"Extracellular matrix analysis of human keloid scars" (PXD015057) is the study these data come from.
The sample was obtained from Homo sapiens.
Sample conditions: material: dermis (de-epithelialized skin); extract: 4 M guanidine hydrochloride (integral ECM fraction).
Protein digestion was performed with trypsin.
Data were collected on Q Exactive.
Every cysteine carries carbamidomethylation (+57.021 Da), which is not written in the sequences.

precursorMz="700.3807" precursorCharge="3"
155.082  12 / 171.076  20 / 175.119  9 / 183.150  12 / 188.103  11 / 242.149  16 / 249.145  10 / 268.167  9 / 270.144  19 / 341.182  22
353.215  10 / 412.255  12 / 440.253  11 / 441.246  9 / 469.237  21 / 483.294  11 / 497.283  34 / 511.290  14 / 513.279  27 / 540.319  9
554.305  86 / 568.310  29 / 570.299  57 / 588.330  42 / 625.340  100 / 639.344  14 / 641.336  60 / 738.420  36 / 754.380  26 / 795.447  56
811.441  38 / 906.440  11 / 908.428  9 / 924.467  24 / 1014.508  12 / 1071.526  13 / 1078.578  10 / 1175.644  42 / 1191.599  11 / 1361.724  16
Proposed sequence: GLP(+15.99)GVAGAVGEP(+15.99)GPLGIAGPPGAR
Est. probability: 60%
Alternative assignments: -
Precursor neutral mass: 2098.120 Da
Fragment ions: y1 at 175.119 | y5 at 497.283 | y5++ at 249.145 | y6 at 554.305 | y7 at 625.340 | y13 at 1175.644 | y13++ at 588.330 | b4 at 341.182 | b5 at 440.253 | b6 at 511.290 | b7 at 568.310 | b8 at 639.344 | b9 at 738.420 | b10 at 795.447 | b11 at 924.467 | b14 at 1191.599 | b16 at 1361.724 | a5 at 412.255 | a6 at 483.294 | int. GP at 155.082 | int. P(+15.99)G at 171.076 | int. GIA at 242.149 | int. GPL at 268.167 | int. P(+15.99)GV at 270.144